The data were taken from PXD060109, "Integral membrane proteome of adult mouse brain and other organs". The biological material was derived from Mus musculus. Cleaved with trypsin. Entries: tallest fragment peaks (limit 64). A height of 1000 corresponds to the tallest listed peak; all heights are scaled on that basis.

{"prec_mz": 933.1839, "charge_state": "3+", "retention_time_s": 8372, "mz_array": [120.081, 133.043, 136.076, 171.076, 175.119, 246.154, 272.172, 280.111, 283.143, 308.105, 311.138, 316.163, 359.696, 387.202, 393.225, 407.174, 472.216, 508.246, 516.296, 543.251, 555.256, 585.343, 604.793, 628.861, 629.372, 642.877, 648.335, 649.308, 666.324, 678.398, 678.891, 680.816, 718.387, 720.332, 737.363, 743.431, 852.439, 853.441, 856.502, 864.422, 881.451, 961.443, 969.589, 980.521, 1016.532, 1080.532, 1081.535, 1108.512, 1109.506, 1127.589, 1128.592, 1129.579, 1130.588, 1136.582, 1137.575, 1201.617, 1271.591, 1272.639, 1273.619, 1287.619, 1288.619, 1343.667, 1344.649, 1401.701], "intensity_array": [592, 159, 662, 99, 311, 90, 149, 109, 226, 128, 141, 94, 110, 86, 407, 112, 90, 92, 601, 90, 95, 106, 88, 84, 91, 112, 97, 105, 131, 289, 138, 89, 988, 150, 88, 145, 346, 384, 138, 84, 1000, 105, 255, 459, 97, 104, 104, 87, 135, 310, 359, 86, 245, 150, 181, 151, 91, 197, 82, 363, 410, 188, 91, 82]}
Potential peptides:
1. VSPLIGRFVPFAAVAAANC(+57.02)INIPLMR (99%)
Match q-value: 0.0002
Protein match: Sideroflexin-1 (Sfxn1, Q99JR1)
Residues: 172-197
Species: Mus musculus
Observed mass: 2796.530 Da
Peak annotations:
- 516.296: y4
- 120.081: F immonium
- 175.119: y1
- 678.398: b13 2+
- 969.589: b9
- 1130.588: y9
- 1272.639: y11
- 1343.667: y12
- 133.043: C(cam) immonium
- 1201.617: y10
- 743.431: y6
- 856.502: y7
- 642.877: b12 2+
- 1016.532: y8
- 316.163: PFA internal
- 629.372: y5
- 387.202: PFAA internal
Probable second peptide in the scan: YFAGNLASGGAAGATSLC(+57.02)FVYPLDFAR, charge 3, m/z 932.79; its peaks: y2 246.154, b2 311.138, y3 393.225, b6 666.324, y6 718.387, b7 737.363, y7 881.451, y8 980.521, y9 1127.589, y10 1287.619